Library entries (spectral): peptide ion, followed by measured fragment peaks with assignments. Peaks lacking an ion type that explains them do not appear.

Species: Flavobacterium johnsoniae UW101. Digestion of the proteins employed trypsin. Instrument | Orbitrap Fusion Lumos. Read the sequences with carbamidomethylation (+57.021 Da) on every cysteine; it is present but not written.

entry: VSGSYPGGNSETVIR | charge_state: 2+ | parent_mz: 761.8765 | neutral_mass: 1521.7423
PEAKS
136.075: I = 91 immonium Y
159.112: I = 16 a2
175.118: I = 80 y1
187.107: I = 42 b2
214.081: I = 20 SGS-H2O internal
226.118: I = 28 b3-H2O
232.092: I = 25 SGS internal
313.149: I = 79 b4-H2O
331.160: I = 47 b4
395.155: I = 30 SGSY internal
466.228: I = 43 a5
476.210: I = 28 b5-H2O
488.318: I = 45 y4
494.226: I = 19 b5
515.269: I = 170 y10++
596.800: I = 51 y11++
704.388: I = 24 y6
875.457: I = 31 y8
932.475: I = 165 y9
1012.510: I = 33 y10-NH3
1029.528: I = 999 y10
1192.588: I = 65 y11
1336.633: I = 25 y13
P(correct): 99%

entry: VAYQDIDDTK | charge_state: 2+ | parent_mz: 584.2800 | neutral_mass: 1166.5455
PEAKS
129.102: I = 95 y1-H2O
130.086: I = 64 y1-NH3
136.075: I = 999 immonium Y
143.118: I = 416 a2
147.113: I = 106 y1
171.113: I = 324 b2
248.161: I = 443 y2
292.129: I = 200 YQ internal
363.189: I = 155 y3
407.156: I = 107 YQD internal
478.215: I = 189 y4
591.298: I = 156 y5
706.326: I = 638 y6
816.375: I = 59 y7-H2O
817.359: I = 503 y7-NH3
834.384: I = 269 y7
997.447: I = 537 y8
1068.484: I = 294 y9
P(correct): 99%

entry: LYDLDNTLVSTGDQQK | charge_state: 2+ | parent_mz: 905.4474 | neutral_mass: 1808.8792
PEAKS
216.098: I = 101 NT internal
249.160: I = 513 a2
257.125: I = 61 QQ internal
258.144: I = 81 y2-NH3
277.155: I = 212 b2
279.098: I = 131 YD internal
385.221: I = 151 y3-H2O
386.203: I = 124 y3-NH3
392.182: I = 577 b3
403.230: I = 105 y3
507.207: I = 86 YDLD internal
518.258: I = 96 y4
575.279: I = 242 y5
676.328: I = 244 y6
763.359: I = 999 y7
862.427: I = 542 y8
975.510: I = 327 y9
1076.559: I = 166 y10
1190.601: I = 194 y11
1305.631: I = 195 y12
P(correct): 99%